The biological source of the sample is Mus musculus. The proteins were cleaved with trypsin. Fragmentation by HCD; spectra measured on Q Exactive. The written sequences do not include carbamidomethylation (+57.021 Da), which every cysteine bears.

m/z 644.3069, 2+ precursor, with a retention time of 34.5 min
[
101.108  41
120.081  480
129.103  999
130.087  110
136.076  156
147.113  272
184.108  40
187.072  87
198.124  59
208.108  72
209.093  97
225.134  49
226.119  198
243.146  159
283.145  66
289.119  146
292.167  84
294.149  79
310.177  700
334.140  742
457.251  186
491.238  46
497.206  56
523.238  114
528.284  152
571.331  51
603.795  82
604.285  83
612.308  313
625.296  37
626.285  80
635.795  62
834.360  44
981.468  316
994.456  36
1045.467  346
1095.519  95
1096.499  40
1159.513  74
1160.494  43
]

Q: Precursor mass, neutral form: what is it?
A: Neutral mass = 2 × (m/z − 1.00728) = 1286.599 Da.

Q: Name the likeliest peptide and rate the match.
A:
1. KNPNTEFYM(ox)K [99%]

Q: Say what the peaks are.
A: 101.108 [a1], 120.081 [Imm-F], 129.103 [y1-H2O], 130.087 [y1-NH3], 136.076 [Imm-Y], 147.113 [y1], 225.134 [b2-H2O], 226.119 [b2-NH3], 243.146 [b2], 294.149 [y2], 491.238 [y8-CH4SO^2+], 523.238 [y8^2+], 604.285 [y4], 612.308 [parent-CH4SO^2+], 635.795 [parent-NH3^2+], 981.468 [y8-CH4SO], 994.456 [b8], 1045.467 [y8], 1095.519 [y9-CH4SO], 1159.513 [y9]

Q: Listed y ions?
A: y1, y2, y4, y8 and y9.

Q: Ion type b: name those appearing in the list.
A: b2 and b8.